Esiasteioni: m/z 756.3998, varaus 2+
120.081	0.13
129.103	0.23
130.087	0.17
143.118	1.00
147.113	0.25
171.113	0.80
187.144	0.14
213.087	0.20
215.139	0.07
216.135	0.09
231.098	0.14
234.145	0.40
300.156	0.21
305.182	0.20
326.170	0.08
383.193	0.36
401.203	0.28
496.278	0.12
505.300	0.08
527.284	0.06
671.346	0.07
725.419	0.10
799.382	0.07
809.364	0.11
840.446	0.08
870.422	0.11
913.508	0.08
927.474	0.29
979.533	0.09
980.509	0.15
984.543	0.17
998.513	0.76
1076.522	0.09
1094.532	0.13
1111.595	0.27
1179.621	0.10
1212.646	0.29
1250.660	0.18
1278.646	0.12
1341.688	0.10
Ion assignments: 147.113 is y1+; 234.145 is y2+; 305.182 is y3+; 505.300 is y5+; 840.446 is y8+; 927.474 is y9+; 998.513 is y10+; 1111.595 is y11+; 1212.646 is y12+; 1341.688 is y13+; 671.346 is y13++; 171.113 is b2+; 300.156 is b3+; 401.203 is b4+; 809.364 is b8+; 1094.532 is b11+; 1278.646 is b13+; 129.103 is y1-H2O+; 130.087 is y1-NH3+; 216.135 is y2-H2O+; 980.509 is y10-H2O+; 383.193 is b4-H2O+; 496.278 is b5-H2O+; 1076.522 is b11-H2O+; 143.118 is a2+; 1250.660 is a13+; 187.144 is internal TI-CO; 213.087 is internal ET-H2O; 215.139 is internal TI; 231.098 is internal ET
Candidate: GLETIASDVVSLASK and a sodium ion in place of a proton (+21.982 Da), position not fixed by the fragments
Posterior probability: 90%
Organism: Mus musculus
Precursor neutral mass: 1510.785 Da

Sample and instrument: Taxonomy: Mus musculus. Differentiated mouse C2C12 myotubes were pulse-labelled with heavy SILAC amino acids for 6 or 7 hours. Mitochondrial complexes were separated by blue native PAGE and the gel was cut into 48 slices, to measure protein exchange rates within mitochondrial complexes. Recorded for this sample: strain: C2C12; material: differentiated myotubes, mitochondrial fraction; treatment: pulsed SILAC heavy arginine and lysine; time: 6 hours labelling. Proteins were proteolysed with trypsin. MS2 spectra: HCD, acquired on Q Exactive.